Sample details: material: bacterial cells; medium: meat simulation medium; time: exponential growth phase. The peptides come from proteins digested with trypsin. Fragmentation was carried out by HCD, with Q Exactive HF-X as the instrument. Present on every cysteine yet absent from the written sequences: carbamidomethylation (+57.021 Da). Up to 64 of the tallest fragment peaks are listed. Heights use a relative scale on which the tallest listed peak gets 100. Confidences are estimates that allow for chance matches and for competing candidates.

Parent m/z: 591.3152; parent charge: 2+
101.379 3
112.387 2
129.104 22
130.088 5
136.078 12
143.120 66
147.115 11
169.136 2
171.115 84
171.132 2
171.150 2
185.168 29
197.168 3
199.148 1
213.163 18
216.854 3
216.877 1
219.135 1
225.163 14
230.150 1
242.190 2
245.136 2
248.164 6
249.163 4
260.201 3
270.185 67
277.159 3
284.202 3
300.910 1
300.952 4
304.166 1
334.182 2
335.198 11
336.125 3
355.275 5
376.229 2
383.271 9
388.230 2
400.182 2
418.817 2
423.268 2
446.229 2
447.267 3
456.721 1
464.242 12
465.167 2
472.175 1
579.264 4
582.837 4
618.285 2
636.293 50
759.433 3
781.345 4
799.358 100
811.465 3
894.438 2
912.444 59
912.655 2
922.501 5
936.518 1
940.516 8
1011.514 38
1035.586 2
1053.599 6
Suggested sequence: AVVLYGDESTK
Match confidence: very high, 99%
Chemical formula: C52H84N12O19
Calculated mass: 1180.5976 Da
Precursor mass error: +15.5 ppm
Bond coverage: 9 of 10
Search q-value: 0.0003
Taxon: Brochothrix thermosphacta
Order not fixed by the main ion series: A1-V2
Fragment ions: 129.104 = y1-H2O, 130.088 = y1-NH3, 136.078 = imm(Y), 143.120 = a2, 147.115 = y1, 171.115 = b2, 171.150 = internal-VV-CO, 185.168 = internal-VL-CO, 199.148 = internal-VV, 213.163 = internal-VL, 230.150 = y2-H2O, 242.190 = a3, 248.164 = y2, 249.163 = internal-LY-CO, 270.185 = b3, 277.159 = internal-LY, 334.182 = internal-LYG, 335.198 = y3, 336.125 = internal-YGD, 355.275 = a4, 376.229 = internal-VLY, 383.271 = b4, 400.182 = y7^2, 446.229 = y4-H2O, 456.721 = y8^2, 464.242 = y4, 465.167 = internal-YGDE, 579.264 = y5, 618.285 = y6-H2O, 636.293 = y6, 781.345 = y7-H2O, 799.358 = y7, 894.438 = y8-H2O, 912.444 = y8, 1011.514 = y9